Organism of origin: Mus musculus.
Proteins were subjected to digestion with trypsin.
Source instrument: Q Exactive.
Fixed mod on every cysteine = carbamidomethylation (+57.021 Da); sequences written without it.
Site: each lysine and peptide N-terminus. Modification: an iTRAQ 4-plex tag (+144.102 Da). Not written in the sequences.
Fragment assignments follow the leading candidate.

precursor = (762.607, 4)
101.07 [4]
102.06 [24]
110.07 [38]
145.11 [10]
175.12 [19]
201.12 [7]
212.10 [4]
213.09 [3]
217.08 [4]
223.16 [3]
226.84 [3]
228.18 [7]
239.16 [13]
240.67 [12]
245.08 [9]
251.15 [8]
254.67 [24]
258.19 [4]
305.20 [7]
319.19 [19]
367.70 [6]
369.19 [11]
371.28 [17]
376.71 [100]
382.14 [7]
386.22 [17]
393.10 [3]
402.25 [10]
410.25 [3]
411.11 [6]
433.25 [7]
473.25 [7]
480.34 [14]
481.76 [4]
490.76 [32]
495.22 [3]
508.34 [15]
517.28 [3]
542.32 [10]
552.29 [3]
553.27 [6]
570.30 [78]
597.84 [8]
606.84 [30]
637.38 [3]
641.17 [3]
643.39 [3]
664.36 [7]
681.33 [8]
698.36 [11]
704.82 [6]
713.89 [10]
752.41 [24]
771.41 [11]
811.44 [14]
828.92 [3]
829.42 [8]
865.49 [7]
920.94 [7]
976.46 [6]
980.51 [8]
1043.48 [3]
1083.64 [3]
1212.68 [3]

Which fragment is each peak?
101.07 imm Q; 102.06 imm E; 110.07 imm H; 145.11 intact tag; 175.12 y1; 212.10 internal PN; 217.08 internal ED-CO; 223.16 internal LH-CO; 245.08 internal ED; 251.15 internal LH; 254.67 b3^2; 258.19 b1; 319.19 b4^2; 367.70 b5-H2O^2; 369.19 y3-NH3; 371.28 b2; 376.71 b5^2; 382.14 internal HED; 386.22 y3; 402.25 internal EK; 433.25 b6^2; 473.25 y4; 480.34 a3; 481.76 b7-H2O^2; 490.76 b7^2; 495.22 internal LHED; 508.34 b3; 517.28 internal DEK; 542.32 y8^2; 552.29 y5-H2O; 553.27 y5-NH3; 570.30 y5; 597.84 y9-H2O^2; 606.84 y9^2; 637.38 b4; 643.39 internal EKLQ; 664.36 y10^2; 681.33 y6-NH3; 698.36 y6; 704.82 b11-H3PO4^2; 713.89 y11^2; 752.41 b5; 771.41 y12^2; 811.44 y7; 828.92 y13^2; 865.49 b6; 920.94 y15-H3PO4^2; 980.51 b7; 1083.64 y8; 1212.68 y9

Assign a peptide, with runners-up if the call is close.
LLHEDLDES[+79.9663]DDDVDEKLQPSPNR
Posterior probability: 99%

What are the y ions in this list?
y1, y3, y4, y5, y6, y7, y8, y9, y10, y11, y12 and y13.

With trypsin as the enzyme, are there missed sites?
1 in total, after K16.